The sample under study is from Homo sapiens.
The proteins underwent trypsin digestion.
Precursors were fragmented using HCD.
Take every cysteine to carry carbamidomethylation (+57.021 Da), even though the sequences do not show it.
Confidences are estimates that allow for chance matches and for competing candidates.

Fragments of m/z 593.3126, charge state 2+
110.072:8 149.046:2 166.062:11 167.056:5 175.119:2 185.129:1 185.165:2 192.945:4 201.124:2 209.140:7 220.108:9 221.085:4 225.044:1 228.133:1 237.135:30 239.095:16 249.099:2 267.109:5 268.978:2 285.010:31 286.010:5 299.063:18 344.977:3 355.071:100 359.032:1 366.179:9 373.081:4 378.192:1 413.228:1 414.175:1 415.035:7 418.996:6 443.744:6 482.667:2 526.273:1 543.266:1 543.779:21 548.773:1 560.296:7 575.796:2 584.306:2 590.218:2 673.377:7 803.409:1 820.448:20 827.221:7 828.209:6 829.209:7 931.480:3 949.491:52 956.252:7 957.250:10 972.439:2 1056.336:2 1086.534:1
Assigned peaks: [(949.491, "y(7)"), (237.135, "b(2)"), (543.779, "y(8)++"), (820.448, "y(6)"), (366.179, "b(3)"), (110.072, "immonium H"), (560.296, "y(4)"), (209.140, "a(2)"), (673.377, "y(5)"), (931.480, "y(7)-H2O"), (175.119, "y(1)"), (584.306, "parent-H2O++"), (543.266, "y(4)-NH3"), (413.228, "y(3)"), (414.175, "internal HEF")]
Interpretation: VHEFIFHTR (confident, 99%)
Elemental formula: C56H80N16O13
Theoretical neutral mass: 1184.6091 Da
Protein match: 1-phosphatidylinositol 4,5-bisphosphate phosphodiesterase zeta-1 (PLCZ1, Q86YW0)
Neutral mass: 1184.611 Da
Order not fixed by the main ion series: H7-T8